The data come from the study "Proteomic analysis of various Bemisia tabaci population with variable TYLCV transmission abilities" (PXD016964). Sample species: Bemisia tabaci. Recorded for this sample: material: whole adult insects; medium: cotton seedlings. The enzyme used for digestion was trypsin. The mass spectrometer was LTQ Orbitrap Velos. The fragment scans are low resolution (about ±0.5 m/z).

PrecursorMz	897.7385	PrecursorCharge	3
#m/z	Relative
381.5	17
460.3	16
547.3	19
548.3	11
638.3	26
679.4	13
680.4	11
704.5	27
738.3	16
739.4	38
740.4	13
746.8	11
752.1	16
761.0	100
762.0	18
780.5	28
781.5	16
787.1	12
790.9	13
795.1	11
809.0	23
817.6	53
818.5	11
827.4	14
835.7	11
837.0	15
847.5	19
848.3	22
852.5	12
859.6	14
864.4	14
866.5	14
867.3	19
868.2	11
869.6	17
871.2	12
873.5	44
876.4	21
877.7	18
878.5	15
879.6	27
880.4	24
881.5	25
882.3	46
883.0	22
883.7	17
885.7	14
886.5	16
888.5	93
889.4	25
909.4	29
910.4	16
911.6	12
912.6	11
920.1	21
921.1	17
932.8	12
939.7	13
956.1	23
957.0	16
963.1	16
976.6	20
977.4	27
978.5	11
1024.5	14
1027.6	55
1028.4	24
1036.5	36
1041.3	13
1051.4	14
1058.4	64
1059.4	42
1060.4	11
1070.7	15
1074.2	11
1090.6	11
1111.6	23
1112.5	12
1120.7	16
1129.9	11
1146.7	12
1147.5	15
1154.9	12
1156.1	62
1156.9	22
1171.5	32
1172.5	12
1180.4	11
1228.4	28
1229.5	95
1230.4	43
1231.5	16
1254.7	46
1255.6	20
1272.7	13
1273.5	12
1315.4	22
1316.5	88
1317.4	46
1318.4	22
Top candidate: SDQELAM(ox)YSHDNIIC(mmts)GITSVAFSK (very strong)
Explained intensity: 30%; Bond coverage: 12 of 23; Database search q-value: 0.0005; Organism: Bemisia tabaci; Measured neutral mass: 2690.194 Da; Residues the ladder does not order: S1-A6, M7-Y8, H10-I13, S19-V20, S23-K24
Fragment annotation: y6 (638.3) | y7 (739.4) | y7+i (740.4) | b13^2 (761.0) | b14^2 (817.6) | y8 (852.5) | y16^2 (869.6) | y9 (909.4) | y9+i (910.4) | y18^2 (1024.5) | b18^2 (1027.6) | b9 (1041.3) | y10 (1058.4) | y10+i (1059.4) | b20^2 (1120.7) | b21^2 (1156.1) | y11 (1171.5) | y11+i (1172.5) | b22^2 (1229.5)